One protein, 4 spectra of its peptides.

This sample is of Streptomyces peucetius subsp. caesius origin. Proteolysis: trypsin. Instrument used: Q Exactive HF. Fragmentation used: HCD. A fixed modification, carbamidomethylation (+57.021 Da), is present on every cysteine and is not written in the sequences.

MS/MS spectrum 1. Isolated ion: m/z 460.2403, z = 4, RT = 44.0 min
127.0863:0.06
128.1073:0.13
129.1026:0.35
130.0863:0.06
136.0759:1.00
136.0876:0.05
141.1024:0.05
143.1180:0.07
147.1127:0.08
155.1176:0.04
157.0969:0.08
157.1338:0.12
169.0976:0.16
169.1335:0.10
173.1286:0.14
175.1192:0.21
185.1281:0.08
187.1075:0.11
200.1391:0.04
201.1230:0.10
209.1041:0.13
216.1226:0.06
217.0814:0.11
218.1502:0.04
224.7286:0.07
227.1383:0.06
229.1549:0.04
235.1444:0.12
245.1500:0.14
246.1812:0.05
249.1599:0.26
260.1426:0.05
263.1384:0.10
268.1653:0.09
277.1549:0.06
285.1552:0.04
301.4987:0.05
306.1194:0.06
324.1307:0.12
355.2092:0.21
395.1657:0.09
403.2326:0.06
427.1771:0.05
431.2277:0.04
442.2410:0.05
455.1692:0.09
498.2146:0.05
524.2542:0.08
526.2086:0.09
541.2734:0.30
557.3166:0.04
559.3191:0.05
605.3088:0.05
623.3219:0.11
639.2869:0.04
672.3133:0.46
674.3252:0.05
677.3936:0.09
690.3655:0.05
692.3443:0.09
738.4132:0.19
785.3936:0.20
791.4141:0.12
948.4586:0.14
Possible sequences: {"VTMKYPAVYLMGEHAK": "secure"}
Assigned peaks: y1-H2O (129.1026); y1-NH3 (130.0863); Y immonium (136.0759); int(PA-CO) (141.1024); y1 (147.1127); int(PA) (169.0976); a2 (173.1286); y2-H2O (200.1391); b2 (201.1230); int(HA) (209.1041); y2 (218.1502); int(VY-CO) (235.1444); int(YL-CO) (249.1599); int(MK) (260.1426); int(VY) (263.1384); int(PAV) (268.1653); int(YL) (277.1549); int(GEH-H2O) (306.1194); int(GEH) (324.1307); y3 (355.2092); int(GEHA) (395.1657); int(YPAV) (431.2277); int(MGEH) (455.1692); int(TMKY) (524.2542); y5 (541.2734); b5-H2O (605.3088); b5 (623.3219); y6 (672.3133); y7 (785.3936); b7 (791.4141); y8 (948.4586)

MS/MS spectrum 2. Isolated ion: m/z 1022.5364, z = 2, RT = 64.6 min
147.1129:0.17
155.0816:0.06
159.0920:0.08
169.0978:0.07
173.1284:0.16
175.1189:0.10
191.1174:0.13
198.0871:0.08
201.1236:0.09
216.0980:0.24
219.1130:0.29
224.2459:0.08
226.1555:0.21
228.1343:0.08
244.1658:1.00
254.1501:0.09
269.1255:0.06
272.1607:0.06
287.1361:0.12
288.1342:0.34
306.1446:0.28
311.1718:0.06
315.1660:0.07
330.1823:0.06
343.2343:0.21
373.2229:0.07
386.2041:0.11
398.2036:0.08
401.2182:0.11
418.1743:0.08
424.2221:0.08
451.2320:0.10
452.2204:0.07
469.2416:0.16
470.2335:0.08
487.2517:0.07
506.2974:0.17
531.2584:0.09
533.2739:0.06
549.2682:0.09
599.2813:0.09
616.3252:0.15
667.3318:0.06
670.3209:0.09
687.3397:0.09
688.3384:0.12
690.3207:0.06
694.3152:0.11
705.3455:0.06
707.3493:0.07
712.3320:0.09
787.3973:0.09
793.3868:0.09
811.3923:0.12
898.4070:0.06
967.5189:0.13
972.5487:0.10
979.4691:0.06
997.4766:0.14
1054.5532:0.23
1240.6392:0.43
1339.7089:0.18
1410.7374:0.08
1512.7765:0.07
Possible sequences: {"FASLNTAVWSGGSFIYVPK": "secure"}
Assigned peaks: y1 (147.1129); W immonium (159.0920); int(SL-CO) (173.1284); a2 (191.1174); int(NT-H2O) (198.0871); int(SL) (201.1236); int(NT) (216.0980); b2 (219.1130); y2-H2O (226.1555); int(LN) (228.1343); y2 (244.1658); int(ASL-H2O) (254.1501); int(NTA-H2O) (269.1255); int(ASL) (272.1607); int(NTA) (287.1361); b3-H2O (288.1342); b3 (306.1446); int(SLN) (315.1660); y3 (343.2343); int(ASLN) (386.2041); b4-H2O (401.2182); int(FIY) (424.2221); y4 (506.2974); b5 (533.2739); b7-H2O (687.3397); b7-NH3 (688.3384); b8-NH3 (787.3973); y9 (967.5189); y10 (1054.5532); y11 (1240.6392); y12 (1339.7089); y13 (1410.7374)

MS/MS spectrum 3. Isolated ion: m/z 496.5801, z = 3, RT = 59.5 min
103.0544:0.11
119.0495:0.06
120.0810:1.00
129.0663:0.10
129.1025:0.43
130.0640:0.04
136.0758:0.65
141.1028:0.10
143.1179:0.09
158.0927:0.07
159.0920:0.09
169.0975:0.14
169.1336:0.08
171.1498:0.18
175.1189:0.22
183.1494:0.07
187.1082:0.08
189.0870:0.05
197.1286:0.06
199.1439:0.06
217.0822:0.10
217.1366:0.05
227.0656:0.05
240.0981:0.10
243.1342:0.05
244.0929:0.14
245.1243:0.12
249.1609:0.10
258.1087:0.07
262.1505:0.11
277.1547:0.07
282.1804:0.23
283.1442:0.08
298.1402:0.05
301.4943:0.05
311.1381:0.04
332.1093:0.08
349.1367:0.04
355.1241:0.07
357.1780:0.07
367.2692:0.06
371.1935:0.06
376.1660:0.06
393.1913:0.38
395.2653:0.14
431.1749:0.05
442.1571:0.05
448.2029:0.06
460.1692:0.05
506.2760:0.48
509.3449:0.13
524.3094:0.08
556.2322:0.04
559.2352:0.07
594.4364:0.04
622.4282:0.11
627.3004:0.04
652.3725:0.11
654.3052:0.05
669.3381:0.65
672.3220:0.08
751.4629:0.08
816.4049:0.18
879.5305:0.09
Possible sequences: {"VSEDQLFYLMSR": "secure"}
Assigned peaks: F immonium (120.0810); Y immonium (136.0758); y1-NH3 (158.0927); b2-H2O (169.0975); y1 (175.1189); b2 (187.1082); int(SE-CO) (189.0870); int(SE) (217.0822); int(DQ) (244.0929); y2-NH3 (245.1243); int(YL-CO) (249.1609); y2 (262.1505); int(YL) (277.1547); int(FY-CO) (283.1442); b3-H2O (298.1402); int(FY) (311.1381); int(SED) (332.1093); int(DQL) (357.1780); y3-NH3 (376.1660); y3 (393.1913); b4 (431.1749); int(SEDQ) (460.1692); y4 (506.2760); b5 (559.2352); b6-H2O (654.3052); y5 (669.3381); b6 (672.3220); y6 (816.4049)

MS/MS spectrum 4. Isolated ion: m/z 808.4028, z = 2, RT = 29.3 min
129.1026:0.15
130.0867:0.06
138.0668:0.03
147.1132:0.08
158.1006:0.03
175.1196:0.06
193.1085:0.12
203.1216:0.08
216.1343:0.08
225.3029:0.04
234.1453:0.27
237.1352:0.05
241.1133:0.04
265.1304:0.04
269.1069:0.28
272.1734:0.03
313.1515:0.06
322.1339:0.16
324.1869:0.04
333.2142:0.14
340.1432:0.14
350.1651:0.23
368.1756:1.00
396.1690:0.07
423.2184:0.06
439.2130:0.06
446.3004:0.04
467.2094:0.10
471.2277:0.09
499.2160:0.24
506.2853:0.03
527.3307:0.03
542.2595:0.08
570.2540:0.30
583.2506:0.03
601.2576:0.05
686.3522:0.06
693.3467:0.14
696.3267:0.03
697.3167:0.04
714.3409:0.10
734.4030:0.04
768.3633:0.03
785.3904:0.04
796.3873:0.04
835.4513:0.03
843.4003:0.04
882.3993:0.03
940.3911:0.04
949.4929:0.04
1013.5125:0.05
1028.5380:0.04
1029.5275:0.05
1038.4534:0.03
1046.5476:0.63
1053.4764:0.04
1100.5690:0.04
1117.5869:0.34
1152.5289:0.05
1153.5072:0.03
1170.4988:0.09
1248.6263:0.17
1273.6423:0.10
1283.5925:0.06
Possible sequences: {"MVHMAPNTSSNIVSK": "secure"}
Assigned peaks: y1-H2O (129.1026); y1-NH3 (130.0867); y1 (147.1132); a2 (203.1216); y2-H2O (216.1343); y2 (234.1453); int(VH) (237.1352); int(HM-CO) (241.1133); int(HM) (269.1069); int(PNT) (313.1515); y3 (333.2142); int(HMA) (340.1432); b3-H2O (350.1651); b3 (368.1756); int(VHMA) (439.2130); y4 (446.3004); b4 (499.2160); a5 (542.2595); b5 (570.2540); int(PNTSSN) (601.2576); y13^2+ (693.3467); y7 (734.4030); y8 (835.4513); b8 (882.3993); y9 (949.4929); y10-H2O (1028.5380); y10-NH3 (1029.5275); b10-H2O (1038.4534); y10 (1046.5476); y11-NH3 (1100.5690); y11 (1117.5869); b11 (1170.4988); y12 (1248.6263); b12 (1283.5925)

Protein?
Fe-S cluster assembly protein SufB (sufB, A0ABY6I3C7).

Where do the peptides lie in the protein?
FASLNTAVWSGGSFIYVPK (180-198), VTMKYPAVYLMGEHAK (303-318), MVHMAPNTSSNIVSK (339-353), VSEDQLFYLMSR (418-429).

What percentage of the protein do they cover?
62 of 473 residues, which is 13%.